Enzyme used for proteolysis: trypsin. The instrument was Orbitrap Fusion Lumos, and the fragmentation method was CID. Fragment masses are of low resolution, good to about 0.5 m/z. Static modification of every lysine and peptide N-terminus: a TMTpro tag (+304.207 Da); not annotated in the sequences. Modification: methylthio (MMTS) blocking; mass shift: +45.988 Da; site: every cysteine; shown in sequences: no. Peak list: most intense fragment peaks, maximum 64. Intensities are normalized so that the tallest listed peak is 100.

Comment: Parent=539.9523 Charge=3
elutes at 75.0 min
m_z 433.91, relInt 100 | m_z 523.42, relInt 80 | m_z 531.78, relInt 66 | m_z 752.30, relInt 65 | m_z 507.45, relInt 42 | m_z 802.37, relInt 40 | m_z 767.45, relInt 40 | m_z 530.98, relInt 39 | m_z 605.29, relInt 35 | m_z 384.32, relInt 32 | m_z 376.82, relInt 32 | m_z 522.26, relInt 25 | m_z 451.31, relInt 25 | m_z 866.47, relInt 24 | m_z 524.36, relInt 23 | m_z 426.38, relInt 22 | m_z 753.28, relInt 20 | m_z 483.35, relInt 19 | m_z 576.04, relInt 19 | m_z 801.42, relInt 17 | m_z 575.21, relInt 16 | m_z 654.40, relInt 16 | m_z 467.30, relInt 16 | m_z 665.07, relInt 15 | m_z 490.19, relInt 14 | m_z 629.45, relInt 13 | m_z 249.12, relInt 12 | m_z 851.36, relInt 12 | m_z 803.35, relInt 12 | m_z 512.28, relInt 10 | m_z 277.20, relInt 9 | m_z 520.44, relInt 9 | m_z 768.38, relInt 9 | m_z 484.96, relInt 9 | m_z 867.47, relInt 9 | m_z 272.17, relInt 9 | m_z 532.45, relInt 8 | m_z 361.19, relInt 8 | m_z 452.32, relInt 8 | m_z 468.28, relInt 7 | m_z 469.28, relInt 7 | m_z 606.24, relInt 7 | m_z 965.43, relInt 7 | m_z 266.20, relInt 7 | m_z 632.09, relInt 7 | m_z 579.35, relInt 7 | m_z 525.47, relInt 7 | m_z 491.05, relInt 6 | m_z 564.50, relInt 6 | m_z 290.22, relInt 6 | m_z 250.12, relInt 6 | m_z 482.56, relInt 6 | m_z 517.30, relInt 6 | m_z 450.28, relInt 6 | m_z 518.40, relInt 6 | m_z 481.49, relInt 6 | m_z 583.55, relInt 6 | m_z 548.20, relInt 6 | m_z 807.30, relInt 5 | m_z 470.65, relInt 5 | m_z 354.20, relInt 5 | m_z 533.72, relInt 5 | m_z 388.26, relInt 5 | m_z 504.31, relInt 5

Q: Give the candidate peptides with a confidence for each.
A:
* VSYLVFDEADR: confident, 99%

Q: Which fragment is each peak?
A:
y2	290.22
y3	361.19
y4	490.19
y5	605.29
y6	752.30
y6²⁺	376.82
y7	851.36
y7²⁺	426.38
y9²⁺	564.50
b3	654.40
b4	767.45
b4²⁺	384.32
b5	866.47
b5²⁺	433.91
b6²⁺	507.45
b8²⁺	629.45
b9²⁺	665.07
y2-H2O	272.17
y5 13C	606.24
y6 13C	753.28
b4 13C	768.38
b5 13C	867.47

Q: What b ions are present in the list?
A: b3, b4, b5, b6, b8 and b9.

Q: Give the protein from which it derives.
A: ATP-dependent RNA helicase DDX42 (DDX42, Q86XP3), residues 401 to 411.

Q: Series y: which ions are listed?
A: y2, y3, y4, y5, y6, y7 and y9.

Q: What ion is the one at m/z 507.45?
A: Ion b6²⁺ is the peak at m/z 507.45: the first 6 residues (VSYLVF), charge 2+.